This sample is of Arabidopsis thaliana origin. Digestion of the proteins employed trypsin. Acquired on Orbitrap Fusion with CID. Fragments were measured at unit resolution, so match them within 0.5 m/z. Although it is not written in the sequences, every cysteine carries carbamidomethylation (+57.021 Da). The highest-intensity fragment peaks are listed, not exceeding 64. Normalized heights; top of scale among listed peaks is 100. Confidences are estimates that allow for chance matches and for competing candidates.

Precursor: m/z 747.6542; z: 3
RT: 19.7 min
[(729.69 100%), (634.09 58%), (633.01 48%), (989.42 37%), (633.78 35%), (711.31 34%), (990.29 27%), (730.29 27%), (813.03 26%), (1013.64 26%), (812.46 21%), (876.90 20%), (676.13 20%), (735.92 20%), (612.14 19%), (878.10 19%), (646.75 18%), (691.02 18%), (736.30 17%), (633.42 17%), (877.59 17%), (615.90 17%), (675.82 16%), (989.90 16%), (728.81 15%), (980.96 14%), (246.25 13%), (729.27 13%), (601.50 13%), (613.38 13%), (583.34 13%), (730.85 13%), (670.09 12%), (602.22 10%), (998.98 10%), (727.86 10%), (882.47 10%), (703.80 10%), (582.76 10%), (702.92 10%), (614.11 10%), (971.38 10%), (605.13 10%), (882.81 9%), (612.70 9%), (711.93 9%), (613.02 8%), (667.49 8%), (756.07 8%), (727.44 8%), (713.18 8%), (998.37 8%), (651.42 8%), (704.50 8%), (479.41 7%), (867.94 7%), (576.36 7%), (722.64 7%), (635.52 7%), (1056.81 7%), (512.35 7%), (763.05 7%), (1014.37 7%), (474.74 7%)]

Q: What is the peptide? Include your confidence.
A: QSSGEEDSEQSEGKTSDVDAR
Estimated confidence: 99%

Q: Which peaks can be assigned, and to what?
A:
246.25: y2
646.75: y12^2
711.31: y13^2
812.46: y15^2
876.90: y16^2
1013.64: y19^2
1056.81: y20^2
675.82: b13^2
998.37: b19^2
867.94: y16-H2O^2
882.47: b17-H2O^2
989.42: b19-H2O^2
582.76: y11^2 or b11^2

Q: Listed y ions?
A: y2, y12, y13, y15, y16, y19 and y20.

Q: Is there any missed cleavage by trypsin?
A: Cleavage was missed after K14, for a total of 1.

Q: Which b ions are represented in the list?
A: b13 and b19.